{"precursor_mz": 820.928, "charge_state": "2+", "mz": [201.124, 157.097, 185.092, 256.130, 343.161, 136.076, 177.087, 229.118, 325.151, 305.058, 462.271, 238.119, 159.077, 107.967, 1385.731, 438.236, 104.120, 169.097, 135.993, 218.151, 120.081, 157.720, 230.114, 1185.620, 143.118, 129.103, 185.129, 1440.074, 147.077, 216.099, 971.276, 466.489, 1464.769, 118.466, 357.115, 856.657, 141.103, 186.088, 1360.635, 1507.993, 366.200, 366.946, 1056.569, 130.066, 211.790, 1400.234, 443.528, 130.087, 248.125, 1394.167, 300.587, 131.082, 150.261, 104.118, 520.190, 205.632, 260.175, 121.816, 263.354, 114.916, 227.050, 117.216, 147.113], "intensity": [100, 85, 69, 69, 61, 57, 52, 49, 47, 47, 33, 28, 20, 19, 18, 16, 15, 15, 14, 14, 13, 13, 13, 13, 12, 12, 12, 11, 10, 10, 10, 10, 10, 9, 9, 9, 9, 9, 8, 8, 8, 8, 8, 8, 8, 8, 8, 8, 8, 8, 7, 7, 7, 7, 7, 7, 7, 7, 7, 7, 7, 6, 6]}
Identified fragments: {"177.087": "y2 +SA", "248.125": "y3 +A", "1056.569": "y10", "1185.620": "y11 +E", "1385.731": "y13 +SI", "185.092": "b2 +SP", "256.130": "b3 +A", "343.161": "b4 +S", "1464.769": "b14", "159.077": "y2-H2O", "230.114": "y3-H2O", "238.119": "b3-H2O", "325.151": "b4-H2O", "438.236": "b5-H2O", "157.097": "a2", "141.103": "int PA-CO", "169.097": "int PA", "201.124": "int SI"}
ID: SPASIEELRPLEAASA (90%)
PTMs: none
Chemical formula: C70H117N19O26
Calculated mass: 1639.8417 Da
Intensity explained: 53%
Protein: Guanine nucleotide-binding protein-like 3 (Gnl3, Q8CI11)
Position in protein: 319-334
Observed mass: 1639.841 Da
Order taken from the database: S1-P2, E7-A13, S15-A16

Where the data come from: The sample was obtained from Mus musculus. Enzymatic digestion was performed using trypsin. Run on Q Exactive HF. The peak lists were processed by MaxQuant, which moves fragments of known charge to their 1+ m/z.